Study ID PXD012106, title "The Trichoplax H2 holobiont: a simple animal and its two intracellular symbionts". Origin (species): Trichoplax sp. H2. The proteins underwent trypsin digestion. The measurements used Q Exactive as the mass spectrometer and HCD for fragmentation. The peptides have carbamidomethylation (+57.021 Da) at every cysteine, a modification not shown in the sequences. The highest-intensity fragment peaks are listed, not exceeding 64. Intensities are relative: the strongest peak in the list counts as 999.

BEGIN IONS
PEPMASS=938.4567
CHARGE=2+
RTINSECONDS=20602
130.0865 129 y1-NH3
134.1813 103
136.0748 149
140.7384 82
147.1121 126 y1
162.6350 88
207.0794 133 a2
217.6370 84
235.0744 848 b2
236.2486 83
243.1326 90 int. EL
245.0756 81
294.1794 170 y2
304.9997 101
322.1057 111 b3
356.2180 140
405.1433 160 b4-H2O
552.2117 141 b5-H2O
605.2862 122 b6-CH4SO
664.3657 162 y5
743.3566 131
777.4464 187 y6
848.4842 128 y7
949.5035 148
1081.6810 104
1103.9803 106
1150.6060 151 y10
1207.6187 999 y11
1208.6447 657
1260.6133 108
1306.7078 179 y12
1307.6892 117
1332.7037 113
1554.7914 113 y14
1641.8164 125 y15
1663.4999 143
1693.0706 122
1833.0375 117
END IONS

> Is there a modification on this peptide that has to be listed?
Yes, namely oxidation on M1.

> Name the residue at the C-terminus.
Lysine, i.e. K.

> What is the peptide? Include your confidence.
M[+15.9949]SSTFVGNSTAIQELFK - 90%